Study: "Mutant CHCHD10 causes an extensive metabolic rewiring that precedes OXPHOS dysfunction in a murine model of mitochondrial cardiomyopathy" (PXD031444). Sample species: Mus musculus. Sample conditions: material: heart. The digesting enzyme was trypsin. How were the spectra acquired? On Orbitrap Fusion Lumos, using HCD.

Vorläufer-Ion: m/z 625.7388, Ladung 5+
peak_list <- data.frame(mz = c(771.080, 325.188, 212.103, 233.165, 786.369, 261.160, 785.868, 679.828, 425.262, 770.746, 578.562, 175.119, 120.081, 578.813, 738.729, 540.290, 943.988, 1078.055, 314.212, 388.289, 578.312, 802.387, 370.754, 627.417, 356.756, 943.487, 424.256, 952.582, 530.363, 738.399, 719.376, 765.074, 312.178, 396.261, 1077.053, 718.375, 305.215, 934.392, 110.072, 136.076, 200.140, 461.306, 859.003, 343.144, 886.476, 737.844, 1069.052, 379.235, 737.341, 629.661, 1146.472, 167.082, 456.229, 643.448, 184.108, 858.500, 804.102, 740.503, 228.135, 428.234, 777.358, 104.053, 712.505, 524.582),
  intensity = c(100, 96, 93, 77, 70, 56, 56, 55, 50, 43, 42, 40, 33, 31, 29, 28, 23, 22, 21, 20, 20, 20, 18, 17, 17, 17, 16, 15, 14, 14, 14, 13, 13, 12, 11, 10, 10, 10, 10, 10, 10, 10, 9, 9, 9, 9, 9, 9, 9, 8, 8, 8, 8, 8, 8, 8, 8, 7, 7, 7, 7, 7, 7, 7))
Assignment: LFMPNLVPPK[TMTpro]IPDGERVDFDDIHR
Probability: 0.90
Modifications: a TMTpro tag on K10 | Intensity explained: 62% | Bond coverage: 11 of 23 | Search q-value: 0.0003 | Organism: Mus musculus
Assigned peaks: y17^3+ 13C (771.080) | internal PNL (325.188) | a2 (233.165) | y13^2+ 13C (786.369) | b2 (261.160) | y13^2+ (785.868) | y11^2+ (679.828) | y3 (425.262) | y17^3+ (770.746) | y1 (175.119) | immonium F (120.081) | y16^3+ 13C (738.729) | y4 (540.290) | y6 (802.387) | internal PPK[TMTpro] (627.417) | internal PNLV (424.256) | internal PPK[TMTpro]IPD (952.582) | y16^3+ (738.399) | y2 (312.178) | intact tag (305.215) | immonium H (110.072) | internal MPN (343.144) | y12^2+ 13C (737.844) | y12^2+ (737.341) | internal MPNL (456.229) | internal PK[TMTpro]I (643.448) | internal PPK[TMTpro]I (740.503) | y13-NH3^2+ (777.358) | immonium M (104.053)